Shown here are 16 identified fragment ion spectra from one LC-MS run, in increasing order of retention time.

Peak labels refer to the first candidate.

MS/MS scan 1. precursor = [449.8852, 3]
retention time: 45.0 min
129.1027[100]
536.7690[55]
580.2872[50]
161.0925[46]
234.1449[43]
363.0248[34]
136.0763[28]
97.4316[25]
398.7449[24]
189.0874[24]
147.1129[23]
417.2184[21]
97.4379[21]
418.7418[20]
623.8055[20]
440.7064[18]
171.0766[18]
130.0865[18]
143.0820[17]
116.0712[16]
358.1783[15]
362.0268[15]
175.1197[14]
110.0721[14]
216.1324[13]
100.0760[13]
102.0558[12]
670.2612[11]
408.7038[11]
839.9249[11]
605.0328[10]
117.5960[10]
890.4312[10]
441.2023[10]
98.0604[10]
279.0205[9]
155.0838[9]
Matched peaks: 147.1129 is y1 | 234.1449 is y2 | 536.7690 is y9++ | 580.2872 is y10++ | 623.8055 is y11++ | 189.0874 is b2 | 129.1027 is y1-H2O | 130.0865 is y1-NH3 | 216.1324 is y2-H2O | 171.0766 is b2-H2O | 161.0925 is a2 | 102.0558 is imm E
Interpretation: TSSPETREPESK
Match confidence: strong, 90%
Mass error: +1.8 ppm | Bonds covered: 5 of 11

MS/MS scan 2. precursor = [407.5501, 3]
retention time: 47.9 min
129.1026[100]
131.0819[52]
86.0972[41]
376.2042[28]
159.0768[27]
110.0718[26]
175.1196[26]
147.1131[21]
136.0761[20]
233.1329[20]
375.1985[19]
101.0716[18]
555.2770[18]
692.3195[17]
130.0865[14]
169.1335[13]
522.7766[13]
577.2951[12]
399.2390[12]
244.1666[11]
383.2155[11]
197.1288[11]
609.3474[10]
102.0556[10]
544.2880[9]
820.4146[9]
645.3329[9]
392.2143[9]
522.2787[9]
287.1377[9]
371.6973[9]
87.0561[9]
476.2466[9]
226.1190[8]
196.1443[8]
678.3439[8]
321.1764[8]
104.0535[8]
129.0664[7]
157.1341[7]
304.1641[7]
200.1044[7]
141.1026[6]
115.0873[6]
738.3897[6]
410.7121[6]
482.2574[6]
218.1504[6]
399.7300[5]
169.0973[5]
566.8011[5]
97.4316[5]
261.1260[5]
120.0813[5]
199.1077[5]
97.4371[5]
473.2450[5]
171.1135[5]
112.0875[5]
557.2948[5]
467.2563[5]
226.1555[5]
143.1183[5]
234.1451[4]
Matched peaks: 175.1196 is y1 | 304.1641 is y2 | 375.1985 is y3 | 476.2466 is y4 | 577.2951 is y5 | 692.3195 is y6 | 820.4146 is y7 | 410.7121 is y7++ | 467.2563 is y8++ | 566.8011 is y10++ | 159.0768 is b2 | 287.1377 is b3 | 522.2787 is y9-H2O++ | 522.7766 is y9-NH3++ | 131.0819 is a2 | 86.0972 is imm L/I | 101.0716 is imm Q | 102.0556 is imm E | 112.0875 is imm R-NH3
Interpretation: SAQLKDTTAER at M+1
Match confidence: strong, 90%
Bonds covered: 10 of 10

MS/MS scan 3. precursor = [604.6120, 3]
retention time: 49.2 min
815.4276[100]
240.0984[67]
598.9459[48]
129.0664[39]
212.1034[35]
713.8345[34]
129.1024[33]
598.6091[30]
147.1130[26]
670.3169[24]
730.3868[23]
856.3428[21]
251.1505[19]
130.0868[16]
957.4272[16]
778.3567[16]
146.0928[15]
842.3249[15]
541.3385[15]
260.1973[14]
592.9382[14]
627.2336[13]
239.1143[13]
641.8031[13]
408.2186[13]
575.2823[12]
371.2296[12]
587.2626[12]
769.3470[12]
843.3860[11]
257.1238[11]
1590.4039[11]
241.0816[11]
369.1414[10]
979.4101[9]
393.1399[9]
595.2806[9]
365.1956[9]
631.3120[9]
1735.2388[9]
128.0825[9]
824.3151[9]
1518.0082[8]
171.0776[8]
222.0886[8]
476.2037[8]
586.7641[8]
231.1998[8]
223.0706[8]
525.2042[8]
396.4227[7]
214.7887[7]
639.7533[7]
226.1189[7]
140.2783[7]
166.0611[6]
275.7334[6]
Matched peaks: 147.1130 is y1 | 260.1973 is y2 | 815.4276 is y7 | 408.2186 is y7++ | 641.8031 is y11++ | 670.3169 is y12++ | 713.8345 is y13++ | 778.3567 is y14++ | 257.1238 is b2 | 129.1024 is y1-H2O | 130.0868 is y1-NH3 | 371.2296 is y3-NH3 | 575.2823 is y10-H2O++ | 769.3470 is y14-H2O++ | 239.1143 is b2-H2O | 240.0984 is b2-NH3 | 369.1414 is b3-NH3 | 627.2336 is b6-H2O | 842.3249 is b8-H2O | 639.7533 is b12-H2O++ | 598.6091 is precursor-H2O+++ | 598.9459 is precursor-H2O+++ isotope
Interpretation: QQESGDQSHPDSQQLK
Match confidence: strong, 90%
Mass error: +3.3 ppm | Bonds covered: 7 of 15

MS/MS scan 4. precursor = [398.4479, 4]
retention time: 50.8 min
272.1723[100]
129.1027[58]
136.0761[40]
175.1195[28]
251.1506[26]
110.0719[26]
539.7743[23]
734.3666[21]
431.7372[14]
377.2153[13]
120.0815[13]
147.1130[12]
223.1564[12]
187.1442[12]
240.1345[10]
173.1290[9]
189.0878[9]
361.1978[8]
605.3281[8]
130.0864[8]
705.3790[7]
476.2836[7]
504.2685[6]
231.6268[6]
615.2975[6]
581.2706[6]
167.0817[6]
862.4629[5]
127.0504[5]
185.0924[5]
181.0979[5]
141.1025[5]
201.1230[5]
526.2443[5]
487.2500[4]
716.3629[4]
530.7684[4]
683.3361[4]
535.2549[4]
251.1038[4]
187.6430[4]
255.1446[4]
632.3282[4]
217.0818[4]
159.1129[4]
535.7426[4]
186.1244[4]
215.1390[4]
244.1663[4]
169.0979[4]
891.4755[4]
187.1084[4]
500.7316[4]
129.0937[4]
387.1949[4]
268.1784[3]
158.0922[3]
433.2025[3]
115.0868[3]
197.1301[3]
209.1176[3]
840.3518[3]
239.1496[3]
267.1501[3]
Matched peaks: 175.1195 is y1 | 272.1723 is y2 | 387.1949 is y3 | 251.1506 is b2 | 158.0922 is y1-NH3 | 255.1446 is y2-NH3 | 361.1978 is b3-H2O | 231.6268 is b4-H2O++ | 500.7316 is b9-H2O++ | 223.1564 is a2 | 110.0719 is imm H
Interpretation: HLQTGENHTSVDPR
Match confidence: strong, 90%
Mass error: +4.9 ppm | Bonds covered: 4 of 13
Likely co-fragmented peptide: ISEKEEVTTR (3+), giving 201.1230 is b2 | 377.2153 is y3 | 476.2836 is y4 | 605.3281 is y5 | 734.3666 is y6 | 862.4629 is y7

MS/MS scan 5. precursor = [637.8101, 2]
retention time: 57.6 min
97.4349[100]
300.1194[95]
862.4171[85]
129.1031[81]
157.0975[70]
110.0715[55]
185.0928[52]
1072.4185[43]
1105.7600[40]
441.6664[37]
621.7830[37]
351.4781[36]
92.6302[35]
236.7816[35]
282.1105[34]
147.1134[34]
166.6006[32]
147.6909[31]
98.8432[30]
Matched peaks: 147.1134 is y1 | 862.4171 is y7 | 185.0928 is b2 | 300.1194 is b3 | 129.1031 is y1-H2O | 282.1105 is b3-H2O | 157.0975 is a2
Interpretation: SPDLAEEEKEK
Match confidence: strong, 90%
Mass error: +1.5 ppm | Bonds covered: 4 of 10

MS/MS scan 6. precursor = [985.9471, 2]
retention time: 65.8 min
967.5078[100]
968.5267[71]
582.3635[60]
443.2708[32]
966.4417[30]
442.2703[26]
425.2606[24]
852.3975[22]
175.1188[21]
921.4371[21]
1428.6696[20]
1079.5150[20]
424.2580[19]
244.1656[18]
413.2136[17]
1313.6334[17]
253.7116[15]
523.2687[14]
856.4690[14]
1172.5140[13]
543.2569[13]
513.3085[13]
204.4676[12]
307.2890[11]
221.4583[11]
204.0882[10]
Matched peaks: 413.2136 is y3 | 852.3975 is y7 | 966.4417 is y8 | 1079.5150 is y9 | 1313.6334 is y11 | 1428.6696 is y12 | 523.2687 is y4-H2O
Interpretation: VGQEEDSFINSSHQHEK
Match confidence: strong, 90%
Mass error: +1.5 ppm | Bonds covered: 6 of 16

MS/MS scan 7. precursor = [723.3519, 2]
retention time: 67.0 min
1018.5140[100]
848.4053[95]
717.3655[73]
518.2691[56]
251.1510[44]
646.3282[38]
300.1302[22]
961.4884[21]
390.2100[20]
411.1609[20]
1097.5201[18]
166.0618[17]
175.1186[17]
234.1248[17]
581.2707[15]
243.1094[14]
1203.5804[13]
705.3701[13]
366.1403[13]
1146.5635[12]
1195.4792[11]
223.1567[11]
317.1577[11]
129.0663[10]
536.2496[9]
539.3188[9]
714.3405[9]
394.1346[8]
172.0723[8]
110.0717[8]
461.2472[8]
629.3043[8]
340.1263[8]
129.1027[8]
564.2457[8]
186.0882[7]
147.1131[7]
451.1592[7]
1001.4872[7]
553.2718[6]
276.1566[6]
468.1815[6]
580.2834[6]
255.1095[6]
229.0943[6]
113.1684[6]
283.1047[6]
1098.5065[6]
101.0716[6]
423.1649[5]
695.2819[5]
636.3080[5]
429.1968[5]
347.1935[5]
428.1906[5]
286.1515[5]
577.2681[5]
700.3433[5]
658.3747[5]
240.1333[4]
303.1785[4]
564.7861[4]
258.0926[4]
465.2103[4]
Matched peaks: 175.1186 is y1 | 303.1785 is y2 | 390.2100 is y3 | 461.2472 is y4 | 518.2691 is y5 | 646.3282 is y6 | 717.3655 is y7 | 848.4053 is y8 | 961.4884 is y9 | 1018.5140 is y10 | 1146.5635 is y11 | 1203.5804 is y12 | 129.0663 is b2 | 243.1094 is b3 | 300.1302 is b4 | 428.1906 is b5 | 286.1515 is y2-NH3 | 629.3043 is y6-NH3 | 700.3433 is y7-NH3 | 1001.4872 is y10-NH3 | 564.7861 is y11-H2O++ | 283.1047 is b4-NH3 | 411.1609 is b5-NH3 | 468.1815 is b6-NH3 | 580.2834 is b7-H2O | 581.2707 is b7-NH3 | 101.0716 is a2 | 714.3405 is precursor-H2O++ | 172.0723 is internal GN | 186.0882 is internal GQ | 229.0943 is internal GNG
Interpretation: AGNGQGLMAQGASQR
Match confidence: very strong, 99%
Mass error: +3.6 ppm | Bonds covered: 13 of 14

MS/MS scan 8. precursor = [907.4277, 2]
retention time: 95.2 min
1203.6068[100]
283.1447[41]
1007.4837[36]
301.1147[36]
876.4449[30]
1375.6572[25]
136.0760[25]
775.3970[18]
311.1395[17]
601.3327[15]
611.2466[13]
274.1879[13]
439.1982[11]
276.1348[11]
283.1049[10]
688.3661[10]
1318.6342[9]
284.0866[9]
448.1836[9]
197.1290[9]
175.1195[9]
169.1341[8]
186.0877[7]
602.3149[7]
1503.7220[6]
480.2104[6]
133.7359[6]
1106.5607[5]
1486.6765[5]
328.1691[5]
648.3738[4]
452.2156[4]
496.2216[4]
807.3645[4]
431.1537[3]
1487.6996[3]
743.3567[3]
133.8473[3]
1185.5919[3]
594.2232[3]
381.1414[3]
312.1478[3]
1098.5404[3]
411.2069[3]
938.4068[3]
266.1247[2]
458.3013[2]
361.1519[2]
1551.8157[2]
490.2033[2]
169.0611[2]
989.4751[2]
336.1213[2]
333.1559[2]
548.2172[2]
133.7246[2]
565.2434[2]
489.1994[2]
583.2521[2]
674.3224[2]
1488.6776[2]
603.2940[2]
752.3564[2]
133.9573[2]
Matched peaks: 175.1195 is y1 | 274.1879 is y2 | 601.3327 is y5 | 688.3661 is y6 | 775.3970 is y7 | 876.4449 is y8 | 1007.4837 is y9 | 1106.5607 is y10 | 1203.6068 is y11 | 1318.6342 is y12 | 1375.6572 is y13 | 1503.7220 is y14 | 752.3564 is y14++ | 311.1395 is b2 | 439.1982 is b3 | 496.2216 is b4 | 611.2466 is b5 | 807.3645 is b7 | 938.4068 is b8 | 989.4751 is y9-H2O | 1185.5919 is y11-H2O | 1486.6765 is y14-NH3 | 743.3567 is y14-H2O++ | 594.2232 is b5-NH3 | 283.1447 is a2 | 411.2069 is a3 | 583.2521 is a5 | 169.1341 is internal PV-CO | 186.0877 is internal QG | 197.1290 is internal PV | 276.1348 is internal FQ | 301.1147 is internal QGD | 328.1691 is internal PVM | 333.1559 is internal FQG | 448.1836 is internal FQGD | 136.0760 is imm Y
Interpretation: YFQGDPVMTSSPTEVR
Match confidence: very strong, 99%
Mass error: +3.1 ppm | Bonds covered: 12 of 15

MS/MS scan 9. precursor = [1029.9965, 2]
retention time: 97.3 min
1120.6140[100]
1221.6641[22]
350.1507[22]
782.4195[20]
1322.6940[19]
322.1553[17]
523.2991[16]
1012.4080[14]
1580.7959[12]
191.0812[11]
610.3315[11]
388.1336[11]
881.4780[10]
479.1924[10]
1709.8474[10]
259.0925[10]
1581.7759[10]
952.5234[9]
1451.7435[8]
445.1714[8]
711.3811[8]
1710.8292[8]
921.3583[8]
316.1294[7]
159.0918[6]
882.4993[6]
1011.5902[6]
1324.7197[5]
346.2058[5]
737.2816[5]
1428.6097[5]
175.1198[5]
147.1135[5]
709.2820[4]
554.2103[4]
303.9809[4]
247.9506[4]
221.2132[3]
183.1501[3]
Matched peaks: 175.1198 is y1 | 523.2991 is y5 | 610.3315 is y6 | 711.3811 is y7 | 782.4195 is y8 | 881.4780 is y9 | 952.5234 is y10 | 1120.6140 is y12 | 1221.6641 is y13 | 1322.6940 is y14 | 1451.7435 is y15 | 1580.7959 is y16 | 1709.8474 is y17 | 350.1507 is b2 | 479.1924 is b3 | 737.2816 is b5 | 921.3583 is b7-H2O | 322.1553 is a2 | 709.2820 is a5 | 259.0925 is internal EE | 316.1294 is internal WE | 388.1336 is internal EEE | 445.1714 is internal WEE | 159.0918 is imm W
Interpretation: YWEEETTPAAVATSPGPPR
Match confidence: very strong, 99%
Mass error: +4.4 ppm | Bonds covered: 13 of 18

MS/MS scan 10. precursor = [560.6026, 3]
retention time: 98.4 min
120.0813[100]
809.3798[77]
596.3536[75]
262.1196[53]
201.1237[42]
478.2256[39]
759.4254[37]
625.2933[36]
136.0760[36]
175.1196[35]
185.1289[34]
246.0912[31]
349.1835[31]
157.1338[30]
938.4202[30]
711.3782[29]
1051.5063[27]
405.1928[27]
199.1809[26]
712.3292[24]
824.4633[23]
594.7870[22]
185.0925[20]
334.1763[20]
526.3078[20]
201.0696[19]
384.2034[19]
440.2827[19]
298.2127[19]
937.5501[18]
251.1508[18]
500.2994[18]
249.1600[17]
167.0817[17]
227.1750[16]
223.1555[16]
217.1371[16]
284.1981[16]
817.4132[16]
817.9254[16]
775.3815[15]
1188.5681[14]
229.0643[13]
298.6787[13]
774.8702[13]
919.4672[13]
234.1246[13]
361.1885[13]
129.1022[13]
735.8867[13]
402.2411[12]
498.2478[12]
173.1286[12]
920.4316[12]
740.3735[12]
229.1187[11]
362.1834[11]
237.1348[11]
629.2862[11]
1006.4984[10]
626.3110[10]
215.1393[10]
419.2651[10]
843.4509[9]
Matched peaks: 175.1196 is y1 | 349.1835 is y3 | 478.2256 is y4 | 625.2933 is y5 | 712.3292 is y6 | 809.3798 is y7 | 405.1928 is y7++ | 938.4202 is y8 | 1051.5063 is y9 | 1188.5681 is y10 | 594.7870 is y10++ | 774.8702 is y13++ | 246.0912 is b2 | 629.2862 is b5 | 229.0643 is b2-NH3 | 361.1885 is internal NFV | 384.2034 is internal FVH | 498.2478 is internal NFVH | 120.0813 is imm F
Interpretation: MNFVHIEPSFESSR
Match confidence: very strong, 99%
Mass error: +5.1 ppm | Bonds covered: 11 of 13
Likely co-fragmented peptide: AILIDPQVPR (2+), giving 185.1289 is b2 | 298.2127 is b3 | 596.3536 is y5 | 711.3782 is y6 | 824.4633 is y7 | 937.5501 is y8

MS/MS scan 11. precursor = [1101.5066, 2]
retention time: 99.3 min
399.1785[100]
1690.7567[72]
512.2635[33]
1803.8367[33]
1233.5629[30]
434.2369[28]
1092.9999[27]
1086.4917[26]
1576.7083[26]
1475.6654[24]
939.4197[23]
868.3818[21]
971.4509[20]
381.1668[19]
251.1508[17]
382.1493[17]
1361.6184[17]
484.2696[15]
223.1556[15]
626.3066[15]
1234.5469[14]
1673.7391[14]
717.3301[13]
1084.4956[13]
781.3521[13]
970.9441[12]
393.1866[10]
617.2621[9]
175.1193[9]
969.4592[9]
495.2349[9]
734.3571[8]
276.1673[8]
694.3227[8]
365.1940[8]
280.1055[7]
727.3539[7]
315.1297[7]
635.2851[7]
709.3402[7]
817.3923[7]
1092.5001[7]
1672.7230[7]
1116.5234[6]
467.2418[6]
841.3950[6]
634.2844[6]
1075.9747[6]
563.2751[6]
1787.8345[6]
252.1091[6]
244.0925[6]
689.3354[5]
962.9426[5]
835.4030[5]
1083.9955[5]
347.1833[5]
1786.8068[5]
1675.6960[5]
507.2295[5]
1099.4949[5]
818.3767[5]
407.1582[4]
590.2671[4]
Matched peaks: 175.1193 is y1 | 276.1673 is y2 | 434.2369 is y4 | 563.2751 is y5 | 694.3227 is y6 | 781.3521 is y7 | 868.3818 is y8 | 939.4197 is y9 | 1086.4917 is y10 | 1233.5629 is y11 | 1361.6184 is y12 | 1475.6654 is y13 | 1576.7083 is y14 | 1690.7567 is y15 | 1803.8367 is y16 | 970.9441 is y17++ | 399.1785 is b3 | 512.2635 is b4 | 626.3066 is b5 | 727.3539 is b6 | 841.3950 is b7 | 969.4592 is b8 | 1116.5234 is b9 | 1673.7391 is y15-NH3 | 1786.8068 is y16-NH3 | 381.1668 is b3-H2O | 382.1493 is b3-NH3 | 495.2349 is b4-NH3 | 709.3402 is b6-H2O | 1099.4949 is b9-NH3 | 484.2696 is a4 | 1092.5001 is precursor-H2O++ | 1092.9999 is precursor-NH3++ | 223.1556 is internal HL-CO | 251.1508 is internal HL | 252.1091 is internal NH | 365.1940 is internal NHL | 971.4509 is y17++ isotope
Interpretation: FNHLNTNQFFASSMEGTTR
Match confidence: very strong, 99%
Mass error: +1.2 ppm | Bonds covered: 16 of 18

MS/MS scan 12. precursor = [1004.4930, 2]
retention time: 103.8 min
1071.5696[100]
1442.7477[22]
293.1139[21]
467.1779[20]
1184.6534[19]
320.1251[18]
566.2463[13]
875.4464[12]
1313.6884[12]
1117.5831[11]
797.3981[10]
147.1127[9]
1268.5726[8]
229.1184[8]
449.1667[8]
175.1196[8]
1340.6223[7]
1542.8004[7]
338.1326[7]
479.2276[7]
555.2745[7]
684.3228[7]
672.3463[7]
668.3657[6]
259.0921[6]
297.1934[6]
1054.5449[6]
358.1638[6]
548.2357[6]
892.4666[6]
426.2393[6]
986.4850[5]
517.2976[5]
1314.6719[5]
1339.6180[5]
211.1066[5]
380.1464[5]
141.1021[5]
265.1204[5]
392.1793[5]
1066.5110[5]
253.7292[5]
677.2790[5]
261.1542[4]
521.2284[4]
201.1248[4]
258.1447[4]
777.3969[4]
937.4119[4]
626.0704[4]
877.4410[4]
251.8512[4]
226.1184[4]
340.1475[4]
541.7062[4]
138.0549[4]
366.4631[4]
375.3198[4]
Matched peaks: 147.1127 is y1 | 517.2976 is y4 | 875.4464 is y7 | 1071.5696 is y9 | 1184.6534 is y10 | 1313.6884 is y11 | 1442.7477 is y12 | 338.1326 is b3 | 467.1779 is b4 | 566.2463 is b5 | 937.4119 is b8 | 258.1447 is y2-NH3 | 1054.5449 is y9-NH3 | 320.1251 is b3-H2O | 449.1667 is b4-H2O | 548.2357 is b5-H2O | 677.2790 is b6-H2O | 201.1248 is internal VT | 211.1066 is internal EV-H2O | 229.1184 is internal EV | 259.0921 is internal EE | 265.1204 is internal YE-CO | 293.1139 is internal YE | 340.1475 is internal EVE-H2O | 358.1638 is internal EVE | 380.1464 is internal SYE | 392.1793 is internal YEV | 555.2745 is internal PVTEQ | 684.3228 is internal PVTEQE
Interpretation: SSYEVEELPVTEQELQK
Match confidence: very strong, 99%
Mass error: +1.5 ppm | Bonds covered: 9 of 16

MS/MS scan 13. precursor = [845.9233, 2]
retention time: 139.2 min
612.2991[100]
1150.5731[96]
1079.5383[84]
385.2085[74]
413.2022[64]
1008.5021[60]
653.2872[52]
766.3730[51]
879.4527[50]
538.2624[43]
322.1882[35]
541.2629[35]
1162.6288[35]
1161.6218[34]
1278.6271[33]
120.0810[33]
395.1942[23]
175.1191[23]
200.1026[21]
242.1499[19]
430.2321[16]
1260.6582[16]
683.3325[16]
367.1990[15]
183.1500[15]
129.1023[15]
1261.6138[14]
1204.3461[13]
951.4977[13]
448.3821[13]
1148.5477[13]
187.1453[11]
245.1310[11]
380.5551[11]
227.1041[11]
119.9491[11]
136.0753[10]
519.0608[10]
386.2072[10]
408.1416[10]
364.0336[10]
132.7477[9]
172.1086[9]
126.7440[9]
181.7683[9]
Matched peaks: 175.1191 is y1 | 322.1882 is y2 | 538.2624 is y4 | 653.2872 is y5 | 766.3730 is y6 | 879.4527 is y7 | 1008.5021 is y8 | 1079.5383 is y9 | 1150.5731 is y10 | 1278.6271 is y11 | 413.2022 is b4 | 541.2629 is b5 | 612.2991 is b6 | 683.3325 is b7 | 1261.6138 is y11-NH3 | 395.1942 is b4-H2O | 385.2085 is a4 | 172.1086 is internal QA-CO | 200.1026 is internal QA | 242.1499 is internal LQ | 430.2321 is internal STLQ | 120.0810 is imm F
Interpretation: (-17.03)-QSTLQAAELIDSEFR
Match confidence: very strong, 99%
Mass error: +6.5 ppm | Bonds covered: 10 of 14

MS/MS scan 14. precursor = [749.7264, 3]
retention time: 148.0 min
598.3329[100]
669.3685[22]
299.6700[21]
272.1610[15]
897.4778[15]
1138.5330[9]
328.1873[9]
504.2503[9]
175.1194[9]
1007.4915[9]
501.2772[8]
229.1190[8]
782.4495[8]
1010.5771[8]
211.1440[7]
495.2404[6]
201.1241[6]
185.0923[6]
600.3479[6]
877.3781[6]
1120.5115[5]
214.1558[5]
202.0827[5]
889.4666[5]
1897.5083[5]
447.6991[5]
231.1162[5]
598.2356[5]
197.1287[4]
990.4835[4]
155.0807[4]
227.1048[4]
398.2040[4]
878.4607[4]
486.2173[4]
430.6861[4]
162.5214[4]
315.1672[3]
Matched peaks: 175.1194 is y1 | 501.2772 is y4 | 598.3329 is y5 | 299.6700 is y5++ | 669.3685 is y6 | 782.4495 is y7 | 897.4778 is y8 | 1010.5771 is y9 | 1007.4915 is b9 | 1138.5330 is b10 | 877.3781 is b8-NH3 | 1120.5115 is b10-H2O | 214.1558 is a2 | 201.1241 is internal LD-CO | 229.1190 is internal LD | 231.1162 is internal MV | 272.1610 is internal LAS | 328.1873 is internal VLD
Interpretation: QLASFMDTLMVLDLAPPTQR
Match confidence: strong, 90%
Mass error: +6.0 ppm | Bonds covered: 9 of 19

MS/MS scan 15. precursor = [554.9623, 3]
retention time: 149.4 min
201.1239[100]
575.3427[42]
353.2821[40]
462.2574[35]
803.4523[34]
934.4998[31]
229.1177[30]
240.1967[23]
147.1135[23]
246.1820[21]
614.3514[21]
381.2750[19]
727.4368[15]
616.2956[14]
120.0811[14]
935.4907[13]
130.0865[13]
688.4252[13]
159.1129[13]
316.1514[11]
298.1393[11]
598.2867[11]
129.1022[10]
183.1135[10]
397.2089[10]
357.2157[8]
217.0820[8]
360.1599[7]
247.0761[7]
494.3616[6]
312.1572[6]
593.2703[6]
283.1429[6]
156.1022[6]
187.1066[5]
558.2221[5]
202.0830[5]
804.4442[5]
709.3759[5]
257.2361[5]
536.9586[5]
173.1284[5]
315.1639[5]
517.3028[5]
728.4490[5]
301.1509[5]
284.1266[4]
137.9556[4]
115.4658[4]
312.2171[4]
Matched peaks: 147.1135 is y1 | 246.1820 is y2 | 462.2574 is y4 | 575.3427 is y5 | 688.4252 is y6 | 803.4523 is y7 | 934.4998 is y8 | 229.1177 is b2 | 316.1514 is b3 | 616.2956 is b6 | 129.1022 is y1-H2O | 130.0865 is y1-NH3 | 357.2157 is y3-H2O | 298.1393 is b3-H2O | 397.2089 is b4-H2O | 598.2867 is b6-H2O | 201.1239 is a2 | 159.1129 is internal SV-CO | 187.1066 is internal SV | 202.0830 is internal NS | 217.0820 is internal SE | 247.0761 is internal MD | 283.1429 is internal SVN-H2O | 301.1509 is internal SVN | 360.1599 is internal LMD
Interpretation: DLSVNSLMDILSEVK
Match confidence: very strong, 99%
Mass error: +6.3 ppm | Bonds covered: 10 of 14

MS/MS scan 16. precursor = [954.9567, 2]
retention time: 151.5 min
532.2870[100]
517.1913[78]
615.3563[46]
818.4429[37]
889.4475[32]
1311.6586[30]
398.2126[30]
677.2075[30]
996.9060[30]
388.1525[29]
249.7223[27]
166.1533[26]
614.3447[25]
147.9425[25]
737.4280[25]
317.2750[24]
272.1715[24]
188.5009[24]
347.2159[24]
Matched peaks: 272.1715 is y2 | 532.2870 is y4 | 889.4475 is y7 | 388.1525 is b3 | 517.1913 is b4
Interpretation: (-17.03)-QFEELYNLIEDPYPR
Match confidence: strong, 90%
Mass error: +2.5 ppm | Bonds covered: 5 of 14

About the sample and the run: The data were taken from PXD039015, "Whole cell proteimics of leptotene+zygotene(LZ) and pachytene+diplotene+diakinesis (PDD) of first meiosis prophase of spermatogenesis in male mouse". The specimen is from Mus musculus. Proteins were proteolysed with trypsin. Fragmentation by HCD; spectra measured on Q Exactive Plus.